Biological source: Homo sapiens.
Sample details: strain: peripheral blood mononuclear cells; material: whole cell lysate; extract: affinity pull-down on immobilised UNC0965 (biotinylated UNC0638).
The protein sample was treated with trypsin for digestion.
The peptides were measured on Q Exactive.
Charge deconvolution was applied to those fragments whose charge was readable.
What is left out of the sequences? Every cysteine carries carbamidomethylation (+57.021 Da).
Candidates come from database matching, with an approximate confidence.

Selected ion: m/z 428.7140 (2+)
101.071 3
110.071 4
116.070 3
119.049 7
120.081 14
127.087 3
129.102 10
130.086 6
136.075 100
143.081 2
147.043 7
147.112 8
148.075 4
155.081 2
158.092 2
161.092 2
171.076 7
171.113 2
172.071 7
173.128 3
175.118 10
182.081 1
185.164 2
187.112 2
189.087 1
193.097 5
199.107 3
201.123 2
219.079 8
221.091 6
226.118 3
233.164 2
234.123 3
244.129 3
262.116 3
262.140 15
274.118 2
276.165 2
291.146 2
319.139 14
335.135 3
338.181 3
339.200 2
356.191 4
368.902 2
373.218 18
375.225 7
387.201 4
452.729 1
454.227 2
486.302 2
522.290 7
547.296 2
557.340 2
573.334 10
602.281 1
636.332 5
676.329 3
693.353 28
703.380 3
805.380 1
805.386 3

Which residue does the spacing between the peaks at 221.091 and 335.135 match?
Gap of 114.044 observed, consistent with residue mass 114.043 for asparagine (N).

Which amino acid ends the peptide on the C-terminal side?
K (lysine).

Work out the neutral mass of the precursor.
The expression (m/z − 1.00728) × 2 evaluates to 855.413 Da.

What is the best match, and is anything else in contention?
1. YGNFIDK | 99%

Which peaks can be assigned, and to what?
Imm-F 120.081, y(1)-H2O 129.102, y(1)-NH3 130.086, Imm-Y 136.075, y(1) 147.112, int(GN) 172.071, a(2) 193.097, b(2) 221.091, int(NF-CO) 234.123, y(2)-H2O 244.129, int(NF) 262.116, y(2) 262.140, int(GNF) 319.139, b(3) 335.135, y(3) 375.225, y(4) 522.290, y(5) 636.332, y(6)-NH3 676.329, y(6) 693.353

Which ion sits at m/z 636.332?
Peak at m/z 636.332, assigned y(5): the last 5 residues (NFIDK), charge 1+.